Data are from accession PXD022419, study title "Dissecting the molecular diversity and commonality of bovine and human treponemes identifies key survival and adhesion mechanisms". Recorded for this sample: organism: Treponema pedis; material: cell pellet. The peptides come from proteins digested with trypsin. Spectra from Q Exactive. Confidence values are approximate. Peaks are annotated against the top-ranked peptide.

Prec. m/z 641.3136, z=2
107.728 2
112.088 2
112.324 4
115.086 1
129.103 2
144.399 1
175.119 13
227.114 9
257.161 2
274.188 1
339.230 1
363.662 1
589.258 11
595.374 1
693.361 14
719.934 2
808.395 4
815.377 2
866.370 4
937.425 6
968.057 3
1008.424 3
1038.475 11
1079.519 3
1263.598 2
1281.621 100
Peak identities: y1 = 175.119, y2 = 274.188, y6 = 693.361, y7 = 808.395, y8 = 937.425, y9 = 1038.475, b5 = 589.258, b7 = 866.370, b9 = 1008.424, y2-NH3 = 257.161, b2-NH3 = 227.114, precursor = 1281.621, Imm-R-NH3 = 112.088
Proposed sequence: SRTEDYNAAVR (0.99)
Modified residues: none
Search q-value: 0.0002
From protein: Treponemal membrane protein (TPE_0311, S5ZJS7)